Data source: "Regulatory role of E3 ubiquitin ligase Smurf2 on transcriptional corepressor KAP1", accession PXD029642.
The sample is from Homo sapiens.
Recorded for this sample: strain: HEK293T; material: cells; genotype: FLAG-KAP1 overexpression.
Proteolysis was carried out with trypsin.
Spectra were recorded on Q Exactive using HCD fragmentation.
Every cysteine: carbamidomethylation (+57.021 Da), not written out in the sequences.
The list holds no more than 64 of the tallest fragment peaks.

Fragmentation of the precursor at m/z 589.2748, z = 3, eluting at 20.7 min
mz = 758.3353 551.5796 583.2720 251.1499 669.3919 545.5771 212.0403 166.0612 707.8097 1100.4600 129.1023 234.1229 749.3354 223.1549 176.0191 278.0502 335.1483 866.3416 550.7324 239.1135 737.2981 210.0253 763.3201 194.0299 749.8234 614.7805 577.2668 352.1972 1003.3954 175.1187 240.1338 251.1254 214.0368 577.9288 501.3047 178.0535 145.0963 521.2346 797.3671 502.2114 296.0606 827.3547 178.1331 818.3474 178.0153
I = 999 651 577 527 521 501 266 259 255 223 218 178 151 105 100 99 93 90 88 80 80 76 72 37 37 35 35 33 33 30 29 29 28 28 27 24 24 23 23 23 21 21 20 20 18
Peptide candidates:
1. IHTGEKPHECLECR	99%
Formula: C72H116N24O24S2
Explained intensity: 61%
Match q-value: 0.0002
What each peak is: y1 175.1187; a2 223.1549; int(HT) 239.1135; b2 251.1499; y2 335.1483; b3 352.1972; y7^2 502.2114; y8^2 550.7324; y13^3 551.5796; y4 577.2668; parent-H2O^3 583.2720; y9^2 614.7805; y11^2 707.8097; y5 737.2981; y12-H2O^2 749.3354; y12-NH3^2 749.8234; y12^2 758.3353; y13-NH3^2 818.3474; y6 866.3416; y7 1003.3954; y8 1100.4600